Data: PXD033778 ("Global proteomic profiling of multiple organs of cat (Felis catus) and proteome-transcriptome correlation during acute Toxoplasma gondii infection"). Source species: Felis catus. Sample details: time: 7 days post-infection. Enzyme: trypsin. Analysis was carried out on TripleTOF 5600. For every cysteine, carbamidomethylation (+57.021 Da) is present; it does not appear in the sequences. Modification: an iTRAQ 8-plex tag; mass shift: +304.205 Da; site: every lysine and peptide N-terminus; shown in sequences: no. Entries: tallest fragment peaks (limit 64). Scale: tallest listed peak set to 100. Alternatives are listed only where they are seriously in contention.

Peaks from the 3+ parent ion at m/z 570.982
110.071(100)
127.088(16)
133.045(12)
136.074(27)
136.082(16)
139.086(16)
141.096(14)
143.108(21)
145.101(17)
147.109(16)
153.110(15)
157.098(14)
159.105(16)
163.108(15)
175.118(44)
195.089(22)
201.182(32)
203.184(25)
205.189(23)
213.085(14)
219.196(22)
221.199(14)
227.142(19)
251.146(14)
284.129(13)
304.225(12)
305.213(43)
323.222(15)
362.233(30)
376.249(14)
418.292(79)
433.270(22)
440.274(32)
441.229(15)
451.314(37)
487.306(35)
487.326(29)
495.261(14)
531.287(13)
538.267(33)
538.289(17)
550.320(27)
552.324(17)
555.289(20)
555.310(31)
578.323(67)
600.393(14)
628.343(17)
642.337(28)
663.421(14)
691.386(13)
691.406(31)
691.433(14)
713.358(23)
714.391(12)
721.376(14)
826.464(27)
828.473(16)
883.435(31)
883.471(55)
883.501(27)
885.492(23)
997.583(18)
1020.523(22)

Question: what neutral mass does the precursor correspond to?
Neutral mass: 1709.924 Da; formula: (m/z − 1.00728) × 3.

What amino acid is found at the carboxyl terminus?
R = arginine.

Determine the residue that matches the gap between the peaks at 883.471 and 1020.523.
The residue matching the gap of 137.052 is histidine (H), residue mass 137.059.

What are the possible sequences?
LCIHGLASPPWR
How sure: near certain, 99%
Next best: none found

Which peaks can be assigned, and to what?
175.118 [y1]; 555.310 [y4]; 642.337 [y5]; 713.358 [y6]; 826.464 [y7]; 883.471 [y8]; 1020.523 [y9]; 418.292 [b1]; 578.323 [b2]; 691.406 [b3]; 828.473 [b4]; 885.492 [b5]; 441.229 [y3-NH3]; 538.267 [y4-NH3]; 550.320 [a2]; 663.421 [a3]; 110.071 [Imm-H]; 305.213 [whole tag]